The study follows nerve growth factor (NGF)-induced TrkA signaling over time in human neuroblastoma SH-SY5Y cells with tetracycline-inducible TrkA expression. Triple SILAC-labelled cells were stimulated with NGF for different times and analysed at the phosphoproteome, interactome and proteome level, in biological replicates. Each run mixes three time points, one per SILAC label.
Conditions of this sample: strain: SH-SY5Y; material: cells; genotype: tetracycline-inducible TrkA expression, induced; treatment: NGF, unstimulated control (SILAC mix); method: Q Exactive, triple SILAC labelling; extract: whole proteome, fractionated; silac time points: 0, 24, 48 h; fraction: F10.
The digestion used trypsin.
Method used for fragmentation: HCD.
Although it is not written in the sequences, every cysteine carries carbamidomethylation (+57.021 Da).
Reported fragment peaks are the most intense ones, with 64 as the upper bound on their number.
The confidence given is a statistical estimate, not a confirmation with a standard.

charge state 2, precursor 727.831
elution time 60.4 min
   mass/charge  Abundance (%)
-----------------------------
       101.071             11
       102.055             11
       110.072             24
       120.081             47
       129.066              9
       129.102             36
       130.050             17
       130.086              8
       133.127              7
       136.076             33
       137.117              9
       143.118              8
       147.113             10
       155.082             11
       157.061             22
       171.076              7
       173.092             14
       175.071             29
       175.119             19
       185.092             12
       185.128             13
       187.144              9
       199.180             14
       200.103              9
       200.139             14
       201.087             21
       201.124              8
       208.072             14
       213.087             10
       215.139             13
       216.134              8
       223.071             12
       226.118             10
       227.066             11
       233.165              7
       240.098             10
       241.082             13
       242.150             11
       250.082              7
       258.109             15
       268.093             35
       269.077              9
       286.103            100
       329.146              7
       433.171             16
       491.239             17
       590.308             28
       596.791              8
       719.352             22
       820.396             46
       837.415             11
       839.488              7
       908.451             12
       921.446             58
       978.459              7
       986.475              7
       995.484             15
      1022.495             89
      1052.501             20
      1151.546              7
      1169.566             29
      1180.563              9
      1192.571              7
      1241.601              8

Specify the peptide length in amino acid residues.
Its length is 12 residues.

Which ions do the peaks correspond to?
y1 +R 175.119
y4 +NMA 491.239
y5 +V 590.308
y6 +E 719.352
y7 +T 820.396
y8 +T 921.446
y9 +T 1022.495
y10 +F 1169.566
b2 +[+42.0106]-DQ 286.103
b3 +F 433.171
y10-H2O 1151.546
b2-H2O 268.093
b2-NH3 269.077
a1 130.050
a2 258.109
Imm-Q 101.071
Imm-E 102.055
Imm-F 120.081

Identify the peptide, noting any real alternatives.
{"[+42.0106]-DQFTTTEVNMAR": "high"}

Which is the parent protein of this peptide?
Prefoldin subunit 3 (VBP1, P61758), residues 167 to 178.

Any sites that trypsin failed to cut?
Zero.

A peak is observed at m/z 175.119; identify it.
The ion y1 gives the peak at m/z 175.119; it corresponds to the last residue (R), charge 1+.

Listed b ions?
b2 and b3.